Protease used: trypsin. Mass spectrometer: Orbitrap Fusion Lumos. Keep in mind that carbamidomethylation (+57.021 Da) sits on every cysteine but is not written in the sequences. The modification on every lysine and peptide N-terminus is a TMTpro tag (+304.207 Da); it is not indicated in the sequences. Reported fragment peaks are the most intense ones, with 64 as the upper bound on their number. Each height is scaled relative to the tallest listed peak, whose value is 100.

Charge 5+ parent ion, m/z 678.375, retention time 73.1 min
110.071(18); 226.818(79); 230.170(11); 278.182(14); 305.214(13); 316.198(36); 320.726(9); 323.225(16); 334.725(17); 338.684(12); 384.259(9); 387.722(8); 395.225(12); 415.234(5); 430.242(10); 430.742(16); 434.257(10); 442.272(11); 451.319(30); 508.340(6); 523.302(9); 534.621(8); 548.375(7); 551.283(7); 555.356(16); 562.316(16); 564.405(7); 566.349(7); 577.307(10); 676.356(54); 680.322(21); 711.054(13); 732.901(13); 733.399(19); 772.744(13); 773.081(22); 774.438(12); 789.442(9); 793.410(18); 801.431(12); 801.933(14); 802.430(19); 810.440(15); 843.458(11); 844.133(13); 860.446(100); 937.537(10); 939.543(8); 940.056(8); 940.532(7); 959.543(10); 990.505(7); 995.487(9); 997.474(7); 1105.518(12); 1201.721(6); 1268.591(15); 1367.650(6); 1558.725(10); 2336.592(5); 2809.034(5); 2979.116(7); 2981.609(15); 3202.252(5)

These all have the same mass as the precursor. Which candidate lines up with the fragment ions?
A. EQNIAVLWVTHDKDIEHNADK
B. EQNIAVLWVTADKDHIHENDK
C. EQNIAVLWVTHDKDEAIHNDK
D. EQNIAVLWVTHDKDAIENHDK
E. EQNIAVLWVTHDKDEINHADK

Answer E: EQNIAVLWVTHDKDEINHADK. b and y ions with a match: 10 for A, 10 for B, 10 for C, 10 for D and 12 for E.

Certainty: 99%
Peak assignments: 110.07 -> imm(H), 305.21 -> intact tag, 387.72 -> y4++, 434.26 -> b1+, 451.32 -> y1+, 562.32 -> b2+, 566.35 -> y2+, 676.36 -> b3+, 772.74 -> y14+++, 773.08 -> y14+++ M+1, 774.44 -> y4+, 789.44 -> b4+, 810.44 -> y15+++, 843.46 -> y16+++, 959.54 -> b6+
Probably co-isolated: HLIVYDEGNLFSAPR, 3+, precursor 679.03. Ions: 430.24 -> y4+, 555.36 -> b2+, 577.31 -> y5+, 990.51 -> y9+, 1105.52 -> y10+, 1268.59 -> y11+, 1367.65 -> y12+